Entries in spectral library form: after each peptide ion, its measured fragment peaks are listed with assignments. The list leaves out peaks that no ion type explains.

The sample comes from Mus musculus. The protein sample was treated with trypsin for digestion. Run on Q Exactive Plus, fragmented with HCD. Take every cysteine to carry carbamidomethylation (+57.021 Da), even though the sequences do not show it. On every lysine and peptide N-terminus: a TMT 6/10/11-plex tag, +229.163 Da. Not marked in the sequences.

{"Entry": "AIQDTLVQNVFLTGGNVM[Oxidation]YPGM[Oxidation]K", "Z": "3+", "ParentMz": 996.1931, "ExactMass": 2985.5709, "mz": [101.071, 120.081, 186.123, 214.118, 215.138, 228.134, 230.170, 243.108, 273.212, 301.206, 330.140, 339.195, 342.176, 376.274, 414.290, 459.312, 516.333, 542.349, 580.332, 613.385, 657.375, 677.383, 740.411, 758.422, 776.448, 840.445, 843.510, 853.496, 871.505, 923.482, 970.573, 987.479, 1098.631, 1212.676, 1250.638, 1311.744, 1351.685, 1458.812], "intensity": [64, 161, 98, 94, 55, 145, 305, 315, 71, 136, 71, 130, 222, 252, 163, 61, 83, 108, 54, 1000, 463, 675, 129, 457, 230, 156, 101, 95, 837, 160, 660, 96, 188, 174, 65, 126, 48, 48], "annotation": ["Imm-Q", "Imm-F", "int. NV-CO", "int. NV", "int. TL", "int. VQ", "intact tag", "int. QN", "a(1)", "b(1)", "int. TGGN", "y(4)^2+", "int. VQN", "y(1)", "b(2)", "y(2)-CH4SO", "y(3)-CH4SO", "b(3)", "y(3)", "y(4)-CH4SO", "b(4)", "y(4)", "b(5)-H2O", "b(5)", "y(5)-CH4SO", "y(5)", "a(6)", "b(6)-H2O", "b(6)", "y(6)-CH4SO", "b(7)", "y(6)", "b(8)", "b(9)", "y(10)-CH4SO", "b(10)", "y(11)-CH4SO", "b(11)"]}
Posterior probability: 0.99

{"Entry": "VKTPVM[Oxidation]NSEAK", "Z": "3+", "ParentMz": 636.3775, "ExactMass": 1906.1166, "mz": [230.169, 301.243, 329.237, 343.751, 376.274, 394.275, 447.311, 492.335, 565.854, 576.353, 615.045, 630.701, 663.386, 777.429, 787.540, 860.465, 1056.587], "intensity": [1000, 82, 53, 51, 252, 141, 99, 177, 29, 67, 704, 41, 76, 58, 33, 81, 35], "annotation": ["intact tag", "a(1)", "b(1)", "b(2)^2+", "y(1)", "b(3)^2+", "y(2)", "b(5)^2+", "b(6)^2+", "y(3)", "p-CH4SO^3+", "p-NH3^3+", "y(4)", "y(5)", "b(3)", "y(6)-CH4SO", "y(8)-CH4SO"]}
Posterior probability: 0.99

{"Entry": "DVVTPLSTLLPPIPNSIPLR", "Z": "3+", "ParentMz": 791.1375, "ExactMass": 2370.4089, "mz": [158.092, 175.118, 230.169, 299.133, 308.196, 345.195, 385.254, 444.264, 543.332, 552.330, 626.368, 644.379, 796.466, 854.514, 923.530, 1006.601, 1024.585, 1042.593, 1103.652, 1216.734], "intensity": [53, 307, 993, 90, 163, 105, 170, 184, 329, 555, 345, 894, 357, 135, 154, 200, 195, 95, 1000, 52], "annotation": ["y(1)-NH3", "y(1)", "intact tag", "int. PNS", "int. LPP", "b(1)", "y(3)", "b(2)", "b(3)", "y(10)^2+", "b(4)-H2O", "b(4)", "y(7)", "b(6)", "b(7)-H2O", "y(9)", "b(8)-H2O", "b(8)", "y(10)", "y(11)"]}
Posterior probability: 0.99